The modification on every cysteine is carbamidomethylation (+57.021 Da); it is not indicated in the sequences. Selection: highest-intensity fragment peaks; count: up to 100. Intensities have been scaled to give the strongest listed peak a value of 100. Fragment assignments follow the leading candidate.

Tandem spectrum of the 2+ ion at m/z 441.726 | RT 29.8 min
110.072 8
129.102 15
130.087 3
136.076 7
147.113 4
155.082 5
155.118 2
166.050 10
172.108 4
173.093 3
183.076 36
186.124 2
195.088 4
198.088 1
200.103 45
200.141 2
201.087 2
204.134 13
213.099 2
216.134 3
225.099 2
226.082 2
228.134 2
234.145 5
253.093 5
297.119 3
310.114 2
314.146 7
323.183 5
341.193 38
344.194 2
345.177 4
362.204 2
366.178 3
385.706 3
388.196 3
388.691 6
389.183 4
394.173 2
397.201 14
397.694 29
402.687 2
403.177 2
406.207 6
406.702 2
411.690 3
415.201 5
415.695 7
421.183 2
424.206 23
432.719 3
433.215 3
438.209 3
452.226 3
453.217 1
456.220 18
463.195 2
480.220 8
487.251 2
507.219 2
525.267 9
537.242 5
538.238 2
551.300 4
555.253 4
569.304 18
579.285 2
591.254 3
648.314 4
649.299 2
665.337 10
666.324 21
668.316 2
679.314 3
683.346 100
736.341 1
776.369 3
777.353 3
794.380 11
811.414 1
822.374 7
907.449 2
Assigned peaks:
147.113 y1
204.134 y2
341.193 y3
456.220 y4
569.304 y5
683.346 y6
811.414 y7
406.207 y7^2
200.103 b2
314.146 b3
679.314 b6
736.341 b7
129.102 y1-H2O
130.087 y1-NH3
186.124 y2-H2O
323.183 y3-H2O
438.209 y4-H2O
665.337 y6-H2O
666.324 y6-NH3
794.380 y7-NH3
397.201 y7-H2O^2
397.694 y7-NH3^2
183.076 b2-NH3
297.119 b3-NH3
172.108 a2
432.719 p-H2O^2
433.215 p-NH3^2
195.088 internal-HG
200.141 internal-NL-CO
225.099 internal-DH-CO
228.134 internal-NL
253.093 internal-DH
310.114 internal-DHG
366.178 internal-LDH
480.220 internal-NLDH
110.072 imm. H
Proposed peptides:
1) AQNLDHGK (firm, 99%)
Theoretical neutral mass: 881.4355 Da | Explained intensity: 72% | Protein match: Small ribosomal subunit protein mS34 (MRPS34, P82930) | Position in protein: 106-113 | Taxon: Homo sapiens | Order taken from the database: none

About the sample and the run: Origin (species): Homo sapiens. MS2 fragmentation method: HCD.